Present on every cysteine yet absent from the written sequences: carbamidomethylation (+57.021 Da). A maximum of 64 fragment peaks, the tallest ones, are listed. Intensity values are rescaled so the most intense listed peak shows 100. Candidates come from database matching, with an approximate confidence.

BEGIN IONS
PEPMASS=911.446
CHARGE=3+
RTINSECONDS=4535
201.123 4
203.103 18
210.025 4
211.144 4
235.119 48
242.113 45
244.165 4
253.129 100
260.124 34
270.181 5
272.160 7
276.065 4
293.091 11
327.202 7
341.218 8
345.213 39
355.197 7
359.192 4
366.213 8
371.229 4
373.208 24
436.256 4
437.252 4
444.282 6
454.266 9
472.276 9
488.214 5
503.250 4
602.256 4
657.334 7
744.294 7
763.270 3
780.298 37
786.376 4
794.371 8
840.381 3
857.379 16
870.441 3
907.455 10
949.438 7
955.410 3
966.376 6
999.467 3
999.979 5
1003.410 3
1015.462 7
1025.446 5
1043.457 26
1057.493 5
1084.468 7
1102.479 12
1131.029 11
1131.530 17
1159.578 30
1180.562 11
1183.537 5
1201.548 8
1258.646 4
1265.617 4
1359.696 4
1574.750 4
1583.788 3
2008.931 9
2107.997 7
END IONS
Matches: {"TTGIVFDSGDGVSHTVPIYEGYALPH": "99%"}
Molecular formula: C124H182N30O40
Intensity explained: 67%
Backbone bonds with an ion: 17 of 25
Precursor neutral mass: 2731.316 Da
Ions assigned:
internal TV	201.123
b2	203.103
internal PI	211.144
y2-H2O	235.119
b3-H2O	242.113
y2	253.129
b3	260.124
internal GIV	270.181
internal TGI	272.160
a4	345.213
b4-H2O	355.197
y3	366.213
internal TGIV	371.229
b4	373.208
y4	437.252
a5	444.282
b5-H2O	454.266
b5	472.276
internal PIYE	503.250
y6	657.334
y7	786.376
y16(2+)	870.441
y8	949.438
y19(2+)	999.979
y20(2+)	1057.493
y21(2+)	1131.029
b12-H2O	1131.530
y10	1159.578
y22(2+)	1180.562
y11	1258.646
y24(2+)	1265.617
y12	1359.696
y14	1583.788

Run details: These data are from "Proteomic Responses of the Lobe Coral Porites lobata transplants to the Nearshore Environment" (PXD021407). Sample species: Porites lobata. The sample: material: coral fragment; extract: host S9 post-mitochondrial protein fraction, tryptic digest. Protein digestion was performed with trypsin. Recorded with HCD fragmentation (instrument: Q Exactive).